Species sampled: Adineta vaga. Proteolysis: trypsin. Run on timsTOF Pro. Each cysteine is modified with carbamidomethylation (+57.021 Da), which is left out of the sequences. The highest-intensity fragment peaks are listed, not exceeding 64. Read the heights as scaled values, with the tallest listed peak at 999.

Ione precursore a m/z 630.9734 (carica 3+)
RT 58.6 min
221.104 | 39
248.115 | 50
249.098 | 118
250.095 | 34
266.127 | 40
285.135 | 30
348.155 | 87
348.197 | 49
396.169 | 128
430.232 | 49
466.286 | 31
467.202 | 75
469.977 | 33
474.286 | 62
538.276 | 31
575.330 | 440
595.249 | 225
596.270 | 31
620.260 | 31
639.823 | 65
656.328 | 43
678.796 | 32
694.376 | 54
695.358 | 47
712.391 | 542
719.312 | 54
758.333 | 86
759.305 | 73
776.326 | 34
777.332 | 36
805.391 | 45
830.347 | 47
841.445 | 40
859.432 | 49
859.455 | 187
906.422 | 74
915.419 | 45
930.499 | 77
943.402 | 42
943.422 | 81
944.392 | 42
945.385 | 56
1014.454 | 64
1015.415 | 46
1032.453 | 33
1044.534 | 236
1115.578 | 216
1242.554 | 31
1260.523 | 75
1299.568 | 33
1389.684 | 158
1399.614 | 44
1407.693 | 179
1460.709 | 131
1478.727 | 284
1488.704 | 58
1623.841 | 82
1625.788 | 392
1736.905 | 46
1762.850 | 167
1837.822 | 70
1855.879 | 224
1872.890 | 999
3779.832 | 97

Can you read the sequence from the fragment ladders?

Precursor neutral mass is 1889.898 Da (m/z 630.9734, charge state 3+).

We read the y series from the C-terminus, starting from water plus a proton (19.018):
y(n) 474.286: +455.268 = a stretch that the mass alone does not identify
y(n) 575.330: +101.044 = T
y(n) 712.391: +137.061 = H
y(n) 859.455: +147.064 = F
y(n) 930.499: +71.044 = A
y(n) 1044.534: +114.035 = N
y(n) 1115.578: +71.044 = A
y(n) 1407.693: +292.115 = possibly E + Y (order not shown)
y(n) 1478.727: +71.034 = A
y(n) 1625.788: +147.061 = F
y(n) 1762.850: +137.062 = H
Whole peptide (MH+) minus the last y ion: 128.06 = Q

From a start of one proton (1.007), the b ions read from the N-terminal end:
b2 266.127: +265.120 = possibly H + Q (order not shown)
b(n) 776.326: +510.199 = a stretch that the mass alone does not identify
b(n) 1032.453: +256.127 = possibly Q + Q

Result: QHFA<292.115>ANAFHT<455.268>, incomplete where a mass is shown.

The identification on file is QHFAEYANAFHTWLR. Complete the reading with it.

Gap 292.115 -> EY (292.106)
Gap 455.268 -> WLR (455.264)
Whole peptide: calculated 1889.896 Da, measured 1889.898.

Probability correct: 99%
Peak assignments:
mz,ion
712.391,y5
575.330,y4
1625.788,y13
1478.727,y12
1044.534,y8
1115.578,y9
859.455,y6
1407.693,y11
1762.850,y14
1389.684,y11-H2O
1460.709,y12-H2O
396.169,b3-NH3
249.098,b2-NH3
348.155,internal-FAE
758.333,b6-H2O
930.499,y7
467.202,b4-NH3
759.305,b6-NH3
639.823,y10^2
1014.454,b9-H2O
474.286,y3
694.376,y5-H2O
248.115,b2-H2O
430.232,y6^2
830.347,b7-NH3
695.358,y5-NH3
1015.415,b9-NH3
1399.614,b12-H2O
943.402,b8-H2O
944.392,b8-NH3
841.445,y6-H2O
266.127,b2
776.326,b6
1299.568,b11-NH3
1032.453,b9
538.276,internal-HTWL
285.135,internal-HF